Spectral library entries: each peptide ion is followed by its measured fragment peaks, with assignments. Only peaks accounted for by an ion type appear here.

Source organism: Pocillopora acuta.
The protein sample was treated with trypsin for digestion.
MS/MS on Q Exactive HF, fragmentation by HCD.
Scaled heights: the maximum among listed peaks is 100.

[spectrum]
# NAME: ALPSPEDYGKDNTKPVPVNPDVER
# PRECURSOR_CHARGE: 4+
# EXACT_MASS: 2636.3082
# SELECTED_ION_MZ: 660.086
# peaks
185.092; 30 (internal-PS),
185.128; 20 (b2),
197.128; 16 (internal-PV),
199.107; 13 (internal-PE-CO),
227.102; 16 (internal-PE),
308.159; 19 (y5^2),
342.130; 20 (internal-PED),
403.229; 23 (y3),
463.241; 27 (y8^2),
518.258; 12 (y4),
597.299; 11 (y5-H2O),
615.309; 77 (y5),
729.354; 42 (y6),
757.037; 37 (y20^3),
786.047; 11 (y21^3),
807.402; 12 (b15^2),
818.406; 18 (y22^3),
828.414; 17 (y7),
925.473; 100 (y8),
964.496; 14 (y17^2),
1121.594; 81 (y10),
1135.058; 15 (y20^2)
Reliability: 99%